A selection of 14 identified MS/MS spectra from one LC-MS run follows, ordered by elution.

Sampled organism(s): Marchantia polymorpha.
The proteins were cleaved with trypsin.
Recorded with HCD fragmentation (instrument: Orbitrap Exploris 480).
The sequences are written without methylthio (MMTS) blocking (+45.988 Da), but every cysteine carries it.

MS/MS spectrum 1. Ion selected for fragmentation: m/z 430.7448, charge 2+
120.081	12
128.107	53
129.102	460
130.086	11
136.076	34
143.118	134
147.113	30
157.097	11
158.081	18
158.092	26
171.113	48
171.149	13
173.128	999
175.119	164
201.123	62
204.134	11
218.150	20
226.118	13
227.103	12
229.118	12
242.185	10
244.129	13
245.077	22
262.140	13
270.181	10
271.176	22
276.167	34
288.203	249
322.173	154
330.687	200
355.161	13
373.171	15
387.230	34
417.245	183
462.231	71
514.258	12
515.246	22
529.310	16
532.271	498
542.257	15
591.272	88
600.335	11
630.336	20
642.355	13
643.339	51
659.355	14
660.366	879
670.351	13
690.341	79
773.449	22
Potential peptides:
  SIKDEIR - 0.99
Monoisotopic mass: 859.4763 Da; Intensity explained: 74%; Bonds covered: 6 of 6; Residues whose order the peaks leave open: none
Identified fragments: {"158.092": "y1-NH3", "173.128": "a2", "175.119": "y1", "201.123": "b2", "242.185": "internal-IK", "244.129": "internal-KD", "245.077": "internal-DE", "271.176": "y2-NH3", "288.203": "y2", "322.173": "y5-NH3++", "330.687": "y5++", "355.161": "internal-KDE-H2O", "373.171": "internal-KDE", "387.230": "y6++", "417.245": "y3", "514.258": "y4-H2O", "515.246": "y4-NH3", "532.271": "y4", "642.355": "y5-H2O", "643.339": "y5-NH3", "660.366": "y5", "773.449": "y6"}

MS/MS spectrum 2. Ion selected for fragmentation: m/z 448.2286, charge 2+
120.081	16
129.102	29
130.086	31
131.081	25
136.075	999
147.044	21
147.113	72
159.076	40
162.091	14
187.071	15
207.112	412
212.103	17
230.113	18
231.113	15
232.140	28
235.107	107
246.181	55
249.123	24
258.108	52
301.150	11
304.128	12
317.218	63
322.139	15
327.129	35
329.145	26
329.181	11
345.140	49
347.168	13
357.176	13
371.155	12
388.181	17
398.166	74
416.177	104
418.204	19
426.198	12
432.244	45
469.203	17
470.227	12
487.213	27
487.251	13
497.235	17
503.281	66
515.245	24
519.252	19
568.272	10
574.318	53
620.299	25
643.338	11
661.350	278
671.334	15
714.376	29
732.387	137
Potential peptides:
  YASAADAVK - 0.99
Monoisotopic mass: 894.4447 Da; Intensity explained: 82%; Bonds covered: 8 of 8; Residues whose order the peaks leave open: none
Identified fragments: {"129.102": "y1-H2O", "130.086": "y1-NH3", "131.081": "internal-AS-CO", "136.075": "imm(Y)", "147.113": "y1", "159.076": "internal-AS", "187.071": "internal-AD", "207.112": "a2", "212.103": "internal-ASA-H2O", "230.113": "internal-ASA", "235.107": "b2", "246.181": "y2", "258.108": "internal-AAD", "301.150": "internal-ASAA", "304.128": "b3-H2O", "317.218": "y3", "322.139": "b3", "329.145": "internal-AADA", "345.140": "internal-SAAD", "357.176": "internal-ADAV", "432.244": "y4", "503.281": "y5", "574.318": "y6", "643.338": "y7-H2O", "661.350": "y7", "714.376": "y8-H2O", "732.387": "y8"}

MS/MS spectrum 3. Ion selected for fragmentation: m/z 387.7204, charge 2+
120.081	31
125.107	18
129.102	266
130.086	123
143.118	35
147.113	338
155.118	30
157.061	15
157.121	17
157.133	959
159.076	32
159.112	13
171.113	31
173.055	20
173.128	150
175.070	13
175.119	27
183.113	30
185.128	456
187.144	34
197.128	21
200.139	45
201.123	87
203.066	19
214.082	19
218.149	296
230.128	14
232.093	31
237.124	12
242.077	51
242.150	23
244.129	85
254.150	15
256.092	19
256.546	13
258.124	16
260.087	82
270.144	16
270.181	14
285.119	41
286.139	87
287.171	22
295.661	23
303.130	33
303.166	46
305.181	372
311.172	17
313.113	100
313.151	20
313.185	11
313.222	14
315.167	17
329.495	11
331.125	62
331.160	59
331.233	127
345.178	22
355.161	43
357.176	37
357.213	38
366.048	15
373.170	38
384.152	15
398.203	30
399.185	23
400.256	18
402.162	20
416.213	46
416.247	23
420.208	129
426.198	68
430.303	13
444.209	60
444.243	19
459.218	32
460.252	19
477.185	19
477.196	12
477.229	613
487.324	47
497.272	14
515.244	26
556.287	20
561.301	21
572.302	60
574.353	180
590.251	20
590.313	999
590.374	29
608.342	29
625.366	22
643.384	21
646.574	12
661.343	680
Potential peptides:
  LALGDSAK - 0.99
Monoisotopic mass: 773.4283 Da; Intensity explained: 66%; Bonds covered: 6 of 7; Residues whose order the peaks leave open: L1-A2
Identified fragments: {"129.102": "y1-H2O", "130.086": "y1-NH3", "143.118": "internal-LG-CO", "147.113": "y1", "157.133": "a2", "159.076": "internal-SA", "171.113": "internal-LG", "173.055": "internal-GD", "175.070": "internal-DS-CO", "185.128": "b2", "200.139": "y2-H2O", "201.123": "y2-NH3", "203.066": "internal-DS", "218.149": "y2", "242.077": "internal-GDS-H2O", "242.150": "internal-ALG", "260.087": "internal-GDS", "286.139": "internal-LGD", "287.171": "y3-H2O", "295.661": "y6++", "305.181": "y3", "331.125": "internal-GDSA", "357.176": "internal-ALGD", "373.170": "internal-LGDS", "420.208": "y4", "459.218": "y5-H2O", "477.229": "y5", "572.302": "y6-H2O", "590.313": "y6"}

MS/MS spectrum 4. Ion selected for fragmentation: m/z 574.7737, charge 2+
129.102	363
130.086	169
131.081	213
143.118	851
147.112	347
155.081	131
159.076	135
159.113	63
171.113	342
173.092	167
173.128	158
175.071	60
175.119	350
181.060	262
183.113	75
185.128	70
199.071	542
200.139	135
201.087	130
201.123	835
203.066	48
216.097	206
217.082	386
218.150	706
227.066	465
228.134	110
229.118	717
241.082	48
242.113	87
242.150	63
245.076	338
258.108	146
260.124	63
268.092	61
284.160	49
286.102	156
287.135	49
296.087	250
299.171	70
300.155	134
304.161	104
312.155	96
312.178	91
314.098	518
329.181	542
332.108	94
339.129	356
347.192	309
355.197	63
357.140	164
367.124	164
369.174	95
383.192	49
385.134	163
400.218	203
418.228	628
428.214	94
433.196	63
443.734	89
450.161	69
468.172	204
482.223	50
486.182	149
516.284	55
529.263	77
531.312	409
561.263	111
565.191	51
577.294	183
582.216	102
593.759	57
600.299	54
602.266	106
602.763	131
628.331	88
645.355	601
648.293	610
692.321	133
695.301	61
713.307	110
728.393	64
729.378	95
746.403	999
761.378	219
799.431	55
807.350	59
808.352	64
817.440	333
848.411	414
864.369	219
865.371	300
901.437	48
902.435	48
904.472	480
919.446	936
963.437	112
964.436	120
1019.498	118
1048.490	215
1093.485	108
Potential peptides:
  EDSATNLAEAK - 0.99
Monoisotopic mass: 1147.5357 Da; Intensity explained: 52%; Bonds covered: 10 of 10; Residues whose order the peaks leave open: none
Identified fragments: {"129.102": "y1-H2O", "130.086": "y1-NH3", "131.081": "internal-SA-CO", "147.112": "y1", "155.081": "internal-AT-H2O", "159.076": "internal-SA", "173.092": "internal-AT", "175.071": "internal-DS-CO", "185.128": "internal-LA", "200.139": "y2-H2O", "201.087": "internal-AE", "201.123": "y2-NH3", "203.066": "internal-DS", "216.097": "internal-TN", "217.082": "a2", "218.150": "y2", "227.066": "b2-H2O", "228.134": "internal-NL", "242.113": "internal-SAT-H2O", "245.076": "b2", "260.124": "internal-SAT", "287.135": "internal-ATN", "299.171": "internal-NLA", "314.098": "b3-H2O", "329.181": "y3-H2O", "332.108": "b3", "347.192": "y3", "385.134": "b4-H2O", "400.218": "y4-H2O", "418.228": "y4", "428.214": "internal-NLAE", "443.734": "y9-H2O++", "486.182": "b5-H2O", "531.312": "y5", "628.331": "y6-NH3", "645.355": "y6", "713.307": "b7-H2O", "728.393": "y7-H2O", "729.378": "y7-NH3", "746.403": "y7", "799.431": "y8-H2O", "817.440": "y8", "904.472": "y9", "1019.498": "y10"}
Likely also present: VEASLSQEER (2+), giving y1 175.119, b2 229.118, b3 300.155, y2 304.161, y4 561.263, y5 648.293, y6 761.378, y7 848.411, y8 919.446, y9 1048.490

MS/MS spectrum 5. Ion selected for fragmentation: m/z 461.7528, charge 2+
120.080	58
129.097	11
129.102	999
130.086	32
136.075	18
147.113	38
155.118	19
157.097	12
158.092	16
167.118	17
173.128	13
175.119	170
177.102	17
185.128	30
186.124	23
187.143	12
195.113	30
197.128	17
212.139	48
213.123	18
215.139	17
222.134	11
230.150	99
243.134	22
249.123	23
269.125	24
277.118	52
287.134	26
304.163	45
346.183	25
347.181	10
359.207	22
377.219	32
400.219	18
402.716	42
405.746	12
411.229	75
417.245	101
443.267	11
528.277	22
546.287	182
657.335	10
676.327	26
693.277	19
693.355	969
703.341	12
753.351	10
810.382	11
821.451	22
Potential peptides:
  TKFEIER - 0.99
Monoisotopic mass: 921.4920 Da; Intensity explained: 60%; Bonds covered: 6 of 6; Protein's organism: Marchantia polymorpha; Residues whose order the peaks leave open: none
Identified fragments: {"120.080": "imm(F)", "158.092": "y1-NH3", "175.119": "y1", "212.139": "b2-H2O", "213.123": "b2-NH3", "215.139": "internal-EI-CO", "230.150": "b2", "243.134": "internal-EI", "249.123": "internal-FE-CO", "277.118": "internal-FE", "287.134": "y2-NH3", "304.163": "y2", "347.181": "y5++", "359.207": "b3-H2O", "377.219": "b3", "400.219": "y3-NH3", "402.716": "y6-NH3++", "411.229": "y6++", "417.245": "y3", "528.277": "y4-H2O", "546.287": "y4", "676.327": "y5-NH3", "693.355": "y5", "821.451": "y6"}

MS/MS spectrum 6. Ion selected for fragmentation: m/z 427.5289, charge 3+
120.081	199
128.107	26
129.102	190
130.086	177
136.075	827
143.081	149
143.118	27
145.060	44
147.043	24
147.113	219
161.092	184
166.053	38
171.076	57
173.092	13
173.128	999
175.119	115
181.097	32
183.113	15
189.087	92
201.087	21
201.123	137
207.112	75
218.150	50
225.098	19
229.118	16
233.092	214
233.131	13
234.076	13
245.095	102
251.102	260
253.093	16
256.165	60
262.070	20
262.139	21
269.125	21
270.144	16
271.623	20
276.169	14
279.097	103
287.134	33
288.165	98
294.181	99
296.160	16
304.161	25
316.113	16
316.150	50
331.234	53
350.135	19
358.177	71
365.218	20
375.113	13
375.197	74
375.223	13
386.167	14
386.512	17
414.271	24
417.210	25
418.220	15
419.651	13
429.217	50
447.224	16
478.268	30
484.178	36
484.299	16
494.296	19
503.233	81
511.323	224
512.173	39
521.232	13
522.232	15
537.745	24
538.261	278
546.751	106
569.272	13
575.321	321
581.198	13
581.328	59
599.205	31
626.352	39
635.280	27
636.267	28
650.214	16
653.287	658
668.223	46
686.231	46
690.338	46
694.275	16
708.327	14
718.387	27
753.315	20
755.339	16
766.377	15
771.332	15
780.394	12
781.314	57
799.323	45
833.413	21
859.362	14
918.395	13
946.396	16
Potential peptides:
  STSGDDHSSLFK - 0.99
Monoisotopic mass: 1279.5681 Da; Intensity explained: 20%; Bonds covered: 8 of 11; Protein's organism: Marchantia polymorpha; Residues whose order the peaks leave open: S1-T2, G4-D5, S9-L10
Identified fragments: {"120.081": "imm(F)", "129.102": "y1-H2O", "130.086": "y1-NH3", "147.113": "y1", "161.092": "a2", "171.076": "b2-H2O", "189.087": "b2", "276.169": "y2-H2O", "294.181": "y2", "417.210": "y7++", "494.296": "y4", "503.233": "y9++", "537.745": "y10-H2O++", "546.751": "y10++", "581.328": "y5", "718.387": "y6", "833.413": "y7"}

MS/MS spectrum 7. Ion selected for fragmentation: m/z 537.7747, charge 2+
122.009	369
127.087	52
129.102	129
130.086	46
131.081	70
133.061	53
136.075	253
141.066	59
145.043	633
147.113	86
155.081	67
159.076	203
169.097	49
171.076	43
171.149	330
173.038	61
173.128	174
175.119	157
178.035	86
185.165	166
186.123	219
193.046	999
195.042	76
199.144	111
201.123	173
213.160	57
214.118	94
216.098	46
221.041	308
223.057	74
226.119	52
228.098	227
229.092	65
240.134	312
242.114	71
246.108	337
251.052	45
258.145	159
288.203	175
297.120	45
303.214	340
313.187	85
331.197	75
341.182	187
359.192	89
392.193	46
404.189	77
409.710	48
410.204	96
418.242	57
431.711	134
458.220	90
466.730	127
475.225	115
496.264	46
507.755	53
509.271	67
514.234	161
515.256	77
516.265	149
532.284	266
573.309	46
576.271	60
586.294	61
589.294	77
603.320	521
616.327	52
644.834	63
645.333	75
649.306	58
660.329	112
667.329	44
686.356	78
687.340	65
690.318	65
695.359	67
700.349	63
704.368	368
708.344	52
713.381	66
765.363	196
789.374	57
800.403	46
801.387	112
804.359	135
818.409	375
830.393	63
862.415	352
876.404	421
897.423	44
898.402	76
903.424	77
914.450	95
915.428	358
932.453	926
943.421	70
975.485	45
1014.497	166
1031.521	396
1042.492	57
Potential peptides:
  VVSEAGEDLR - 0.90
Monoisotopic mass: 1073.5353 Da; Intensity explained: 9%; Bonds covered: 6 of 9; Protein's organism: Marchantia polymorpha; Residues whose order the peaks leave open: G6-D8
Identified fragments: {"171.149": "a2", "175.119": "y1", "199.144": "b2", "288.203": "y2", "589.294": "y5", "660.329": "y6", "789.374": "y7", "876.404": "y8"}

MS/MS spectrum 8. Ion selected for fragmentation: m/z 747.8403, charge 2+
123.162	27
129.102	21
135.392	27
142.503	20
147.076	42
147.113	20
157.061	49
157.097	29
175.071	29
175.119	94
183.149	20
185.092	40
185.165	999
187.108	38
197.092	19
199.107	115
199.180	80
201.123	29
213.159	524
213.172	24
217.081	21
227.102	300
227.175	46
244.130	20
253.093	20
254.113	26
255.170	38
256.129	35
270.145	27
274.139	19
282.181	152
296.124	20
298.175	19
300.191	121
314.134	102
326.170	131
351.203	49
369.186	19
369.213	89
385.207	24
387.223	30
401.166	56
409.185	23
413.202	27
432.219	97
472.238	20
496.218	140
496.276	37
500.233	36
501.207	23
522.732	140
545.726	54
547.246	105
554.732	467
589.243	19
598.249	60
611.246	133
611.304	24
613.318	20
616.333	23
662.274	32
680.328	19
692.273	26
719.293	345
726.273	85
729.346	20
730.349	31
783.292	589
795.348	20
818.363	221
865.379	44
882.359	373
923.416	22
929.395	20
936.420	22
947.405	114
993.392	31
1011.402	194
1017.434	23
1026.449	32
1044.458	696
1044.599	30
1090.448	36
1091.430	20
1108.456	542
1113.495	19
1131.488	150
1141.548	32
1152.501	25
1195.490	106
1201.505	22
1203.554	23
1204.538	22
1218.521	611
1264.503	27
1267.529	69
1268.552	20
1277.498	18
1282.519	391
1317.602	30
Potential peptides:
  LVSSPEVGDDSSM[Oxidation]R - 0.99
Monoisotopic mass: 1493.6668 Da; Intensity explained: 87%; Bonds covered: 11 of 13; Residues whose order the peaks leave open: L1-V2, S12-M13
Identified fragments: {"129.102": "internal-VG-CO", "147.076": "internal-SS-CO", "157.061": "internal-SS-H2O", "157.097": "internal-VG", "175.071": "internal-SS", "175.119": "y1", "185.092": "internal-SP", "185.165": "a2", "187.108": "internal-VS", "199.107": "internal-PE-CO", "213.159": "b2", "227.102": "internal-PE", "256.129": "internal-VSS-H2O", "274.139": "internal-VSS", "282.181": "b3-H2O", "296.124": "internal-SPE-H2O", "300.191": "b3", "314.134": "internal-SPE", "326.170": "internal-PEV", "369.213": "b4-H2O", "387.223": "b4", "401.166": "internal-SSPE", "409.185": "y3", "413.202": "internal-SPEV", "432.219": "y4-CH4SO", "496.218": "y4", "522.732": "y10-CH4SO++", "545.726": "y10-H2O++", "547.246": "y5-CH4SO", "554.732": "y10++", "589.243": "y11-H2O++", "598.249": "y11++", "611.246": "y5", "613.318": "b6", "662.274": "y6-CH4SO", "719.293": "y7-CH4SO", "726.273": "y6", "783.292": "y7", "818.363": "y8-CH4SO", "882.359": "y8", "947.405": "y9-CH4SO", "993.392": "y9-H2O", "1011.402": "y9", "1044.458": "y10-CH4SO", "1090.448": "y10-H2O", "1091.430": "y10-NH3", "1108.456": "y10", "1131.488": "y11-CH4SO", "1195.490": "y11", "1218.521": "y12-CH4SO", "1264.503": "y12-H2O", "1282.519": "y12"}

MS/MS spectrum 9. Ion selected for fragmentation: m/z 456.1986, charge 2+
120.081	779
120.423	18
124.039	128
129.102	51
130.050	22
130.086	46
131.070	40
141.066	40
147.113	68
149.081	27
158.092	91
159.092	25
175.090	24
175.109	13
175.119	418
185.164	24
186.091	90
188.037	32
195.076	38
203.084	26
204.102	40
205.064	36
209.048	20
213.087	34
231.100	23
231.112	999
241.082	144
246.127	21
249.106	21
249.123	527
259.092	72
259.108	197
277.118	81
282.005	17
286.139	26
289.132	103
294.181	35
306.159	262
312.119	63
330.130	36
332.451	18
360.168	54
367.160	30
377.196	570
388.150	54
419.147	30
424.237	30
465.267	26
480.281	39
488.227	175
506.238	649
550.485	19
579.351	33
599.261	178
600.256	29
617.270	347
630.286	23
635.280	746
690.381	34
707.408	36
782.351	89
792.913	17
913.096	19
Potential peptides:
  EFEEAMR - 0.99
Monoisotopic mass: 910.3855 Da; Intensity explained: 69%; Bonds covered: 6 of 6; Residues whose order the peaks leave open: none
Identified fragments: {"120.081": "imm(F)", "158.092": "y1-NH3", "175.090": "internal-AM-CO", "175.119": "y1", "203.084": "internal-AM", "241.082": "internal-EE-H2O", "249.123": "a2", "259.092": "internal-EE", "259.108": "b2-H2O", "277.118": "b2", "289.132": "y2-NH3", "306.159": "y2", "312.119": "internal-EEA-H2O", "330.130": "internal-EEA", "360.168": "y3-NH3", "377.196": "y3", "388.150": "b3-H2O", "488.227": "y4-H2O", "506.238": "y4", "617.270": "y5-H2O", "635.280": "y5", "782.351": "y6"}

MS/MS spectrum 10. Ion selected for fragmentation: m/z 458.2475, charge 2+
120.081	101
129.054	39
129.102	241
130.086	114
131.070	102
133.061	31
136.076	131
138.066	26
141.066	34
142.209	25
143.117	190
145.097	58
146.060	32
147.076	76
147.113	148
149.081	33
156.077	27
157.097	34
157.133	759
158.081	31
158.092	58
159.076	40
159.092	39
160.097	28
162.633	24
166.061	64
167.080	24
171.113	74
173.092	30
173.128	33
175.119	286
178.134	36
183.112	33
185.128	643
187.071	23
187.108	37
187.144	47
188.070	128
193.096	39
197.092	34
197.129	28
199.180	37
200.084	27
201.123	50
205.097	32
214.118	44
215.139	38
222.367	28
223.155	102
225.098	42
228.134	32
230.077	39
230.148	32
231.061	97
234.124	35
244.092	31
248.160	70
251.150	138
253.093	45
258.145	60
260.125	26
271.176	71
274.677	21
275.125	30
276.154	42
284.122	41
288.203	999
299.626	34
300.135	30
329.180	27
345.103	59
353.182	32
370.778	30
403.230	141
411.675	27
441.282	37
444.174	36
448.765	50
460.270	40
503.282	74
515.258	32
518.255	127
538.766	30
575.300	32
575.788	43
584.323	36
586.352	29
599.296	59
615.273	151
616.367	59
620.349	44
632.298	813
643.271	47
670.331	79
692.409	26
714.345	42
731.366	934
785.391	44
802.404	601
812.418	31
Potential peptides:
  LAVNDDIR - 0.99
Monoisotopic mass: 914.4821 Da; Intensity explained: 61%; Bonds covered: 7 of 7; Protein's organism: Marchantia polymorpha; Residues whose order the peaks leave open: none
Identified fragments: {"143.117": "internal-AV-CO", "157.133": "a2", "158.092": "y1-NH3", "171.113": "internal-AV", "175.119": "y1", "185.128": "b2", "214.118": "internal-VN", "230.077": "internal-ND", "231.061": "internal-DD", "271.176": "y2-NH3", "288.203": "y2", "345.103": "internal-NDD", "403.230": "y3", "444.174": "internal-VNDD", "518.255": "y4", "615.273": "y5-NH3", "632.298": "y5", "714.345": "y6-NH3", "731.366": "y6", "802.404": "y7"}

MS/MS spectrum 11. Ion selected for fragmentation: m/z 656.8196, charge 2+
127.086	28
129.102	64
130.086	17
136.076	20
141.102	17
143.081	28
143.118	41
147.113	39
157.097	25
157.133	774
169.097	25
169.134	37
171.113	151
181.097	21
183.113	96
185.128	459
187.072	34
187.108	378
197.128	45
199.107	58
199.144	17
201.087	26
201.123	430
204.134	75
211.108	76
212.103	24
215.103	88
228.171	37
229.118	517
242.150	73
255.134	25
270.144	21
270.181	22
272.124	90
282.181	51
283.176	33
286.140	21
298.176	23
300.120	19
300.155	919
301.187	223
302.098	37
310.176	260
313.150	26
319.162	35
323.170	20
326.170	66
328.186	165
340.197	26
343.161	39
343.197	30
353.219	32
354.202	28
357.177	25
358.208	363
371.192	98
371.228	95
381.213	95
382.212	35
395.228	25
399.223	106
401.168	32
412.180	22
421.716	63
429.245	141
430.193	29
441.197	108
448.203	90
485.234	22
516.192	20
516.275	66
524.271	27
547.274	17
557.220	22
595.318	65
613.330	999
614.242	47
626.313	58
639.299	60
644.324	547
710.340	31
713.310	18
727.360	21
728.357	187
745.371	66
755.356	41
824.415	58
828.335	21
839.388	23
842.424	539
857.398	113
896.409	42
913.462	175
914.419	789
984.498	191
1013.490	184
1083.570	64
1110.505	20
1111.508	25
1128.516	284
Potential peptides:
  ALDVGEDPSAGPGK - 0.99
Monoisotopic mass: 1311.6307 Da; Intensity explained: 67%; Bonds covered: 12 of 13; Protein's organism: Marchantia polymorpha; Residues whose order the peaks leave open: A1-L2
Identified fragments: {"129.102": "y1-H2O", "130.086": "y1-NH3", "147.113": "y1", "157.097": "internal-VG", "157.133": "a2", "185.128": "b2", "187.072": "internal-GE", "187.108": "y2-NH3", "201.123": "internal-LD-CO", "204.134": "y2", "212.103": "internal-GPG", "215.103": "internal-DV", "229.118": "internal-LD", "272.124": "internal-DVG", "283.176": "y3-H2O", "286.140": "internal-VGE", "300.120": "internal-DPS", "300.155": "b3", "301.187": "y3", "302.098": "internal-GED", "313.150": "internal-PSAG", "328.186": "internal-LDV", "340.197": "y4-H2O", "358.208": "y4", "371.228": "a4", "381.213": "b4-H2O", "399.223": "b4", "401.168": "internal-DVGE", "429.245": "y5", "516.275": "y6", "595.318": "y7-H2O", "613.330": "y7", "710.340": "y8-H2O", "728.357": "y8", "839.388": "y9-H2O", "857.398": "y9", "896.409": "y10-H2O", "914.419": "y10", "1013.490": "y11", "1110.505": "y12-H2O", "1111.508": "y12-H2O iso1", "1128.516": "y12"}

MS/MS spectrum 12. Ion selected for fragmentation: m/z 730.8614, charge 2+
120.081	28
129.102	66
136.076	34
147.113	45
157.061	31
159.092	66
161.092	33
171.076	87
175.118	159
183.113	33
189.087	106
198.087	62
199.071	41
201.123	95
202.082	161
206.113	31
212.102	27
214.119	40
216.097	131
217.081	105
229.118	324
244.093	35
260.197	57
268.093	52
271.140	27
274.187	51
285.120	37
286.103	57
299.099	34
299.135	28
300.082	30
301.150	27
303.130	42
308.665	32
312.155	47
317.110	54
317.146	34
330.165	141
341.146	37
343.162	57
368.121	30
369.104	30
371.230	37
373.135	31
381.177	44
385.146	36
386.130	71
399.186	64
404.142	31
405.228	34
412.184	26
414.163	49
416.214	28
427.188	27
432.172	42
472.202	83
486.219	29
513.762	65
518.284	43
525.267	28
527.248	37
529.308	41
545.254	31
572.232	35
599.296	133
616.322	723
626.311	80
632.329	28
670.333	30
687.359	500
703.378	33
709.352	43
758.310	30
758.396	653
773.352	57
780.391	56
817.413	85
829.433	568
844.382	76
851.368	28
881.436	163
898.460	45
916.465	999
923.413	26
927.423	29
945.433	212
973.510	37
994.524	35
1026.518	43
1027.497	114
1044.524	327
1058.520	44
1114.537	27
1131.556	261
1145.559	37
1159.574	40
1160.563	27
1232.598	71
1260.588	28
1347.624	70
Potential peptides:
  IDTSQSAAAPNMVR - 0.99
Monoisotopic mass: 1459.7089 Da; Intensity explained: 69%; Bonds covered: 12 of 13; Protein's organism: Marchantia polymorpha; Residues whose order the peaks leave open: P10-N11
Identified fragments: {"161.092": "internal-TS-CO", "171.076": "internal-TS-H2O", "175.118": "y1", "189.087": "internal-TS", "198.087": "internal-SQ-H2O", "199.071": "internal-DT-H2O", "201.123": "a2", "212.102": "internal-PN", "214.119": "internal-AAA", "216.097": "internal-SQ", "217.081": "internal-DT", "229.118": "b2", "274.187": "y2", "285.120": "internal-SQS-H2O", "299.135": "internal-TSQ-H2O", "301.150": "internal-SAAA", "303.130": "internal-SQS", "312.155": "b3-H2O", "317.146": "internal-TSQ", "330.165": "b3", "399.186": "b4-H2O", "405.228": "y3", "432.172": "internal-DTSQ", "513.762": "y10-H2O++", "527.248": "b5-H2O", "545.254": "b5", "599.296": "y5-NH3", "616.322": "y5", "670.333": "y6-NH3", "687.359": "y6", "758.396": "y7", "829.433": "y8", "898.460": "y9-H2O", "916.465": "y9", "1026.518": "y10-H2O", "1027.497": "y10-NH3", "1044.524": "y10", "1114.537": "y11-NH3", "1131.556": "y11", "1232.598": "y12", "1347.624": "y13"}

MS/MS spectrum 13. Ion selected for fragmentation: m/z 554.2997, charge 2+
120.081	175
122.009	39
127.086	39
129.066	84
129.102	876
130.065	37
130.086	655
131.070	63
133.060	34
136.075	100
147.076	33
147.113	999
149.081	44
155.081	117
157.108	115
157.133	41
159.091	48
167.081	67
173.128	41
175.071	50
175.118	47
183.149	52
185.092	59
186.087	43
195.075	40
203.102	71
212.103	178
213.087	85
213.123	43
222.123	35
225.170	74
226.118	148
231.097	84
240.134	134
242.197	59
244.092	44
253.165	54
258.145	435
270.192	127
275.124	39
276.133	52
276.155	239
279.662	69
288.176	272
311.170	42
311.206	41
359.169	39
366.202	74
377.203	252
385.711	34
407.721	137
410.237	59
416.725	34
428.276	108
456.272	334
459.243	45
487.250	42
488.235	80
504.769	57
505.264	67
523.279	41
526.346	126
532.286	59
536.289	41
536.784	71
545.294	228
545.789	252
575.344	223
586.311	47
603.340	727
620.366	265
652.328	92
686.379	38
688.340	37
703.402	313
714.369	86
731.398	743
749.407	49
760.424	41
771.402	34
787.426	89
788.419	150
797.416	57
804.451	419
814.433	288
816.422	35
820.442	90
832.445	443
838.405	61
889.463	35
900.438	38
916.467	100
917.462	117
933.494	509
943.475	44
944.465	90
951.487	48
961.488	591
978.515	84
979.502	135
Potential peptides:
  RIWFQTEK - 0.99
Monoisotopic mass: 1106.5873 Da; Intensity explained: 71%; Bonds covered: 7 of 7; Residues whose order the peaks leave open: none
Identified fragments: {"120.081": "imm(F)", "129.102": "y1-H2O", "130.086": "y1-NH3", "147.113": "y1", "159.091": "imm(W)", "203.102": "internal-TE-CO", "213.087": "internal-TE-H2O", "231.097": "internal-TE", "242.197": "a2", "253.165": "b2-NH3", "258.145": "y2-H2O", "270.192": "b2", "276.133": "internal-FQ", "276.155": "y2", "366.202": "b5++", "377.203": "y3", "407.721": "b6-H2O++", "416.725": "b6++", "428.276": "a3", "456.272": "b3", "487.250": "y4-H2O", "488.235": "y4-NH3", "505.264": "y4", "545.294": "prec-H2O++", "545.789": "prec-NH3++", "575.344": "a4", "586.311": "b4-NH3", "603.340": "b4", "652.328": "y5", "703.402": "a5", "714.369": "b5-NH3", "731.398": "b5", "804.451": "a6", "814.433": "b6-H2O", "832.445": "b6", "838.405": "y6", "933.494": "a7", "943.475": "b7-H2O", "944.465": "b7-NH3", "951.487": "y7", "961.488": "b7"}

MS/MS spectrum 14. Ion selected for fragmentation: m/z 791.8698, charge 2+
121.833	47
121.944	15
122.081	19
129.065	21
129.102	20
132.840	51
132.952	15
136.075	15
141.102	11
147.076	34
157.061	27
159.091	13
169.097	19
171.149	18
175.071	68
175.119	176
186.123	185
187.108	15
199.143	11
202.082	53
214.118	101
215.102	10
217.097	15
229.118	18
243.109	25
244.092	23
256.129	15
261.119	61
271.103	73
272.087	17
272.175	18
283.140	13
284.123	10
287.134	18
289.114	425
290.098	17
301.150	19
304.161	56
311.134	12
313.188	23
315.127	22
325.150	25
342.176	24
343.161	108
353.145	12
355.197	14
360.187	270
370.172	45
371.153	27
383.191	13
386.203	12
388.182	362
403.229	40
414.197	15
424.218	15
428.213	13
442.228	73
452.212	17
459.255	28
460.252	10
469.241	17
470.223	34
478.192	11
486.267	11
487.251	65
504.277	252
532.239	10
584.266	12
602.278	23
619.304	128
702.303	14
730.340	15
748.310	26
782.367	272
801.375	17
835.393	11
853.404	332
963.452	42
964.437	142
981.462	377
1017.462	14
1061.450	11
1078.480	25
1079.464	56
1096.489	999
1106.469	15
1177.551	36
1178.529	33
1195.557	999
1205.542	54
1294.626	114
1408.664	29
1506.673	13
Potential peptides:
  SSNVVDQAYDTVER - 0.99
Monoisotopic mass: 1581.7271 Da; Intensity explained: 91%; Bonds covered: 12 of 13; Residues whose order the peaks leave open: none
Identified fragments: {"136.075": "imm(Y)", "147.076": "a2", "157.061": "b2-H2O", "171.149": "internal-VV-CO", "175.071": "b2", "175.119": "y1", "186.123": "internal-NV-CO", "187.108": "internal-VD-CO", "199.143": "internal-VV", "202.082": "internal-SN", "214.118": "internal-NV", "215.102": "internal-VD", "229.118": "internal-VE", "244.092": "internal-DQ", "261.119": "a3", "271.103": "b3-H2O", "272.087": "b3-NH3", "283.140": "internal-SNV-H2O", "287.134": "y2-NH3", "289.114": "b3", "301.150": "internal-SNV", "304.161": "y2", "313.188": "internal-NVV", "315.127": "internal-DQA", "343.161": "internal-VDQ", "360.187": "a4", "370.172": "b4-H2O", "371.153": "b4-NH3", "386.203": "y3-NH3", "388.182": "b4", "403.229": "y3", "414.197": "internal-VDQA", "428.213": "internal-NVVD", "442.228": "internal-VVDQ", "459.255": "a5", "469.241": "b5-H2O", "470.223": "b5-NH3", "478.192": "internal-DQAY", "486.267": "y4-H2O", "487.251": "b5", "504.277": "y4", "584.266": "b6-H2O", "602.278": "b6", "619.304": "y5", "730.340": "b7", "782.367": "y6", "801.375": "b8", "835.393": "y7-H2O", "853.404": "y7", "963.452": "y8-H2O", "964.437": "b9", "981.462": "y8", "1061.450": "b10-H2O", "1078.480": "y9-H2O", "1079.464": "b10", "1096.489": "y9", "1177.551": "y10-H2O", "1178.529": "y10-NH3", "1195.557": "y10", "1294.626": "y11", "1408.664": "y12"}